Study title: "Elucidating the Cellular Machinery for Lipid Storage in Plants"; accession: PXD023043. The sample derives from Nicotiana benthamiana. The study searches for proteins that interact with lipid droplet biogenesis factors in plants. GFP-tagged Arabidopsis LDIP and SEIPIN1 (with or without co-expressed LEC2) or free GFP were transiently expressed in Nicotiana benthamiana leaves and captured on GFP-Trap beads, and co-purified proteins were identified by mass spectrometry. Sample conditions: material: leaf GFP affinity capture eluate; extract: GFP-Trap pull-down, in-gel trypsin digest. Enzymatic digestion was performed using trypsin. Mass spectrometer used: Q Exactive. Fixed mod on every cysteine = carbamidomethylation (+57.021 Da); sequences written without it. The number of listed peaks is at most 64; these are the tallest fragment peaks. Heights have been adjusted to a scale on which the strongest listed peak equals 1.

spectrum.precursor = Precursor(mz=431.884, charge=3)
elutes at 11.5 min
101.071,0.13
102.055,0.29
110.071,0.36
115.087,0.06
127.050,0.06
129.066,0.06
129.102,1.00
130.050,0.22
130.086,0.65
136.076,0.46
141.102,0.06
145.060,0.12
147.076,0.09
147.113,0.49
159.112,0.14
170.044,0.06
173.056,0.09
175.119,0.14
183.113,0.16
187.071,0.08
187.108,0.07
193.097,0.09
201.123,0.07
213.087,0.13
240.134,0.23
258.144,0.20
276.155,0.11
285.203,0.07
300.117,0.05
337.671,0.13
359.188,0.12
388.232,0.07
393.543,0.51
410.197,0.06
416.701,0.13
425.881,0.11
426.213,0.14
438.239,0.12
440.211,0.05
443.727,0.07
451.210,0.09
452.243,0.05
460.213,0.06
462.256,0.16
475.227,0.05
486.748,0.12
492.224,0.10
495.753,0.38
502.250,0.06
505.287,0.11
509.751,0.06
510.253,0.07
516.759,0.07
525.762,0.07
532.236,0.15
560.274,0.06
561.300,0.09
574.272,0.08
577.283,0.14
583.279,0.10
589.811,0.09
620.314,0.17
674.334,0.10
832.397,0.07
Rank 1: MFVNKPDGMVR
Probability correct: 45%
Alternatives: KETEM(+15.99)QRLDK [10%]
Measured neutral mass: 1292.630 Da
Ion assignments (best match):
- y1, 175.119
- y6^2+, 337.671
- b6^2+, 359.188
- b7^2+, 416.701
- parent-H2O^3+, 425.881
- parent-NH3^3+, 426.213
- y4, 462.256
- b4, 492.224
- b10^2+, 560.274
- y5, 577.283
- b5, 620.314
- y6, 674.334
- b7, 832.397